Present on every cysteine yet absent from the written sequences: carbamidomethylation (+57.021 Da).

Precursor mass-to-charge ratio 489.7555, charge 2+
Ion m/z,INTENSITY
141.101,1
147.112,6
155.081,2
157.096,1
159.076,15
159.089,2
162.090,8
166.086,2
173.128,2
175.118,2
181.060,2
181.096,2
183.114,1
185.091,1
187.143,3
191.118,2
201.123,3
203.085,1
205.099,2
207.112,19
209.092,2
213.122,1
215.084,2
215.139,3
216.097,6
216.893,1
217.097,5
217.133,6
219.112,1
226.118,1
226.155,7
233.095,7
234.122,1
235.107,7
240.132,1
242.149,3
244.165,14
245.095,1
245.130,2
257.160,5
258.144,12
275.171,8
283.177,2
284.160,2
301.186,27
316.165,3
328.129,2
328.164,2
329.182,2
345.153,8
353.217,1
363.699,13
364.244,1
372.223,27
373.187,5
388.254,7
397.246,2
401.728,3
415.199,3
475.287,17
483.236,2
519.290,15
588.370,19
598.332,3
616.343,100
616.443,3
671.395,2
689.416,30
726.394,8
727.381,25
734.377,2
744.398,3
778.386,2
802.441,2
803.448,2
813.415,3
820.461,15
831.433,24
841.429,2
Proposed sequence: FSQPFAGPK
How sure: 99%
Modified residues: none; Molecular formula: C47H67N11O12; Calculated monoisotopic mass: 977.4971 Da; Mass error: -0.6 ppm; Share of listed intensity explained: 57%; Bonds covered: 8 of 8; Residues the ladder does not order: none
Marked peaks: y1 at 147.112; y2 at 244.165; y3 at 301.186; y4 at 372.223; y5 at 519.290; y6 at 616.343; y7 at 744.398; y8 at 831.433; b2 at 235.107; y2-H2O at 226.155; y3-H2O at 283.177; y3-NH3 at 284.160; y7-NH3 at 727.381; y8-H2O at 813.415; b2-H2O at 217.097; b3-H2O at 345.153; a2 at 207.112; internal-GP at 155.081; internal-FA-CO at 191.118; internal-SQ at 216.097; internal-PF-CO at 217.133; internal-FA at 219.112; internal-QP at 226.118; internal-PF at 245.130; internal-PFA at 316.165; internal-QPF at 373.187

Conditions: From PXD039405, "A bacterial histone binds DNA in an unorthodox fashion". Experimental condition: organism: Bdellovibrio bacteriovorus; material: cells; extract: whole cell extract; method: Q Exactive, HCD, 120 min gradient. Digest: trypsin. The method of fragmentation was HCD.